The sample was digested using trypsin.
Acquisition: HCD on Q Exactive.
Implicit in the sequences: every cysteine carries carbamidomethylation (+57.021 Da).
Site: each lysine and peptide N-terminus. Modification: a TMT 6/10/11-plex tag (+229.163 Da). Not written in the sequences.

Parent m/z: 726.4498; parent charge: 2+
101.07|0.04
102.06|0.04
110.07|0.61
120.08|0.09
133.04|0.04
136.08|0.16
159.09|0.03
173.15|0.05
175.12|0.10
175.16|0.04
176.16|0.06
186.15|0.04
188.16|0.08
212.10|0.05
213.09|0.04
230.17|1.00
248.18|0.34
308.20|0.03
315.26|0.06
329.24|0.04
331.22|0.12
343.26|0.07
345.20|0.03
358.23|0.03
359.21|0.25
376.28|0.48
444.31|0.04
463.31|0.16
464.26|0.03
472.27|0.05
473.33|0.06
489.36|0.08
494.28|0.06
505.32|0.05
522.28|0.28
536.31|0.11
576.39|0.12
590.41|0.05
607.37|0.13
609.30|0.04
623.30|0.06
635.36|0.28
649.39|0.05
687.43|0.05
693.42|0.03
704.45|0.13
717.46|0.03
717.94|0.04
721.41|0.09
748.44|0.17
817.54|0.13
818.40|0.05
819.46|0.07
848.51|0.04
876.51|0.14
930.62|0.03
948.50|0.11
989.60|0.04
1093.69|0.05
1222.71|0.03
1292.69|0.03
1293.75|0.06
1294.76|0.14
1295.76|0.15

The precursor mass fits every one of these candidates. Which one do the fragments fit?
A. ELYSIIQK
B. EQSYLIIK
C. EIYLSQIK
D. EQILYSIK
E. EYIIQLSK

E, peptide EYIIQLSK.

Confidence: confident, 99%
Marked peaks: immonium Q 101.07; immonium E 102.06; immonium Y 136.08; cleaved tag 230.17; a1 331.22; b1 359.21; y1 376.28; y2 463.31; a2 494.28; b2 522.28; y3 576.39; a3 607.37; b3 635.36; y4-NH3 687.43; y4 704.45; precursor-NH3^2+ 717.94; b4 748.44; y5 817.54; a5 848.51; b5 876.51; y6 930.62; b6 989.60; y7 1093.69